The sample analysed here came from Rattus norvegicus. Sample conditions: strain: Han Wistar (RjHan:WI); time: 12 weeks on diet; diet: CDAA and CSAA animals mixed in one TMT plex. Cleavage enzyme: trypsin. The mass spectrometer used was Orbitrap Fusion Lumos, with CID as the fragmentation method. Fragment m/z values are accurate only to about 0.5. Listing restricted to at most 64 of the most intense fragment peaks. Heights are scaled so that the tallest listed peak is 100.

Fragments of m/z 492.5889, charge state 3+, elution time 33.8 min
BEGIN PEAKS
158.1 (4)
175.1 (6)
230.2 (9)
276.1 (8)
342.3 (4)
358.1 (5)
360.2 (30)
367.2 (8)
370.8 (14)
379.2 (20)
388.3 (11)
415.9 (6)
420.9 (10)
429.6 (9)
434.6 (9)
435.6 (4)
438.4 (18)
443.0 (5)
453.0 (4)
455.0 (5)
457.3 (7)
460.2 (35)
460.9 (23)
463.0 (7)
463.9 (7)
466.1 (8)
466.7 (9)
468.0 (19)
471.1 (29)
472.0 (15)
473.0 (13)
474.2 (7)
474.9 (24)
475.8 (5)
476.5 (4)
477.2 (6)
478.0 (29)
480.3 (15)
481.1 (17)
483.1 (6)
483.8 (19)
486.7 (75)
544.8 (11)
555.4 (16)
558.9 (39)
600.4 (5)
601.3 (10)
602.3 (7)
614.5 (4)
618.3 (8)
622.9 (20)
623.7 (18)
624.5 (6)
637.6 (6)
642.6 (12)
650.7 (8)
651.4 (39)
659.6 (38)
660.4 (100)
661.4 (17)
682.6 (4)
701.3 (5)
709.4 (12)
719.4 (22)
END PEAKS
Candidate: [+229.1629]-HAYRTEEQGR (0.99)
Precursor error: -2.1 ppm; Intensity explained: 33%; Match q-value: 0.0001; Protein match: Golgi apparatus protein 1 (Glg1, Q62638); Residues the ladder does not order: A2-Y3
Fragment assignments:
m/z 175.1: y1
m/z 342.3: y3-18
m/z 360.2: y3 or y6^2
m/z 367.2: b1
m/z 379.2: b4^2
m/z 420.9: b5-18^2
m/z 438.4: b2 or y7^2
m/z 486.7: precursor-18^3
m/z 555.4: y9^2
m/z 558.9: b7^2
m/z 601.3: b3
m/z 618.3: y5
m/z 622.9: b8^2
m/z 651.4: b9^2
m/z 719.4: y6